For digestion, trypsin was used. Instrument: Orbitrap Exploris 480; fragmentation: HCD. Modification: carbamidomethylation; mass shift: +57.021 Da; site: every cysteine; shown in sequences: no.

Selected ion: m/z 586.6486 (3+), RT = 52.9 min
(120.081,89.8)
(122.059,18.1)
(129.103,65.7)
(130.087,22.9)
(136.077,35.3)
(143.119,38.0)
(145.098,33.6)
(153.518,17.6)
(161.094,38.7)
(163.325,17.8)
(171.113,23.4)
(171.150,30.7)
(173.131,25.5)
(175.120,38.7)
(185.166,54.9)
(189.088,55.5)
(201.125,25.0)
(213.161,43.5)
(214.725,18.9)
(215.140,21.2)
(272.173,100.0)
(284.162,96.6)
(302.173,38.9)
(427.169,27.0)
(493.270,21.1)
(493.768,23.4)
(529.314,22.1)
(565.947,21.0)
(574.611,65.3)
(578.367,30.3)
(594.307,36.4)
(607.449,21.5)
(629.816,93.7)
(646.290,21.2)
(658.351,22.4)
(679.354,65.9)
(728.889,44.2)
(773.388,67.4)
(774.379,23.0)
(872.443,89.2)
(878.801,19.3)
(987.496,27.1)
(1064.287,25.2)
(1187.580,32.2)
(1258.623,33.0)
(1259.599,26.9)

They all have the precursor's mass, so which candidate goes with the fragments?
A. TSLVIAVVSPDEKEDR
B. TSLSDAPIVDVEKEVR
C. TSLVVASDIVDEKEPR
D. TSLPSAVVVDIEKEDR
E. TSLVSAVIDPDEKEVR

Select C (TSLVVASDIVDEKEPR).

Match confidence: confident
Fragment annotation: y1 175.120; y2 272.173; y4 529.314; y5 658.351; y6 773.388; y7 872.443; y8(2+) 493.270; y10 1187.580; y10(2+) 594.307; y11 1258.623; y11(2+) 629.816; y13(2+) 728.889; b2 189.088; b3 302.173; b13(2+) 679.354; b3-H2O 284.162; a2 161.094; int VA-CO 143.119; int VA 171.113; int SL-CO 173.131; int LV-CO 185.166; int SL 201.125; int LV 213.161; y8(2+) iso1 493.768